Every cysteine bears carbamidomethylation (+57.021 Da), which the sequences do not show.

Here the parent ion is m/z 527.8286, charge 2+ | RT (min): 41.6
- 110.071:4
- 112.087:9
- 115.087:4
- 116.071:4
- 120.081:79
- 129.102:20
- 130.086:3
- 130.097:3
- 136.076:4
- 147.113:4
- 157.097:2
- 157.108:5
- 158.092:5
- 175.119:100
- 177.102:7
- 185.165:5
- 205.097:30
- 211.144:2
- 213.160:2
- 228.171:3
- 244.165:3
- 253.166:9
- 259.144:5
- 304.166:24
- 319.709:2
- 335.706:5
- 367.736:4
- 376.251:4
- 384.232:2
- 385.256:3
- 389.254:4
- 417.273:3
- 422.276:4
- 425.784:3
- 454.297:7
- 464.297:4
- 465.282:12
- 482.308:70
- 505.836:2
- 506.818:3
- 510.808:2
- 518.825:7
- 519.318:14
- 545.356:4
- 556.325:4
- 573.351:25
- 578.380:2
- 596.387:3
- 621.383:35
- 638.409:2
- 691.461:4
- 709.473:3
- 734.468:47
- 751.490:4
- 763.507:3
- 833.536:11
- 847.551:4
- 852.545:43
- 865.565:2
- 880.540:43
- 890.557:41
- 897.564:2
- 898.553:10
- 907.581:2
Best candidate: FGVIRPPLR (high, 99%)
Mods: none
Formula: C50H83N15O10
Calculated monoisotopic mass: 1053.6447 Da
Error: -2.0 ppm
Matched intensity: 88%
Bond coverage: 8 of 8
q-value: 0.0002
Precursor neutral mass: 1053.643 Da
Explained peaks:
y(1)	175.119
immonium F	120.081
y(4)	482.308
y(6)-NH3	734.468
b(8)	880.540
a(8)	852.545
y(8)-NH3	890.557
y(5)-NH3	621.383
b(2)	205.097
b(5)	573.351
b(3)	304.166
int(GV-CO)	129.102
parent-NH3^2	519.318
y(4)-NH3	465.282
y(7)-NH3	833.536
immonium R-NH3	112.087
parent-H2O^2	518.825
a(2)	177.102
y(8)^2	454.297
int(VI-CO)	185.165
y(1)-NH3	158.092
b(6)^2	335.706
y(1)-H2O	157.108
b(5)-NH3	556.325
y(4)-H2O	464.297
a(5)	545.356
y(6)-NH3^2	367.736
y(6)	751.490
y(6)^2	376.251
y(3)	385.256
y(7)^2	425.784
y(7)-NH3^2	417.273
b(7)^2	384.232
int(VI)	213.160
y(5)^2	319.709
y(5)	638.409
int(PL)	211.144
y(8)	907.581
int(GV)	157.097

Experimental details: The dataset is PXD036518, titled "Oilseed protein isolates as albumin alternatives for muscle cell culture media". Recorded for this sample: organism: Brassica napus; material: rapeseed protein isolate; extract: alkaline extraction, acid precipitation, soluble at pH 7.2, ultrafiltration 3 kDa. Enzyme: trypsin. Fragmentation was carried out by HCD, with Orbitrap Exploris 480 as the instrument.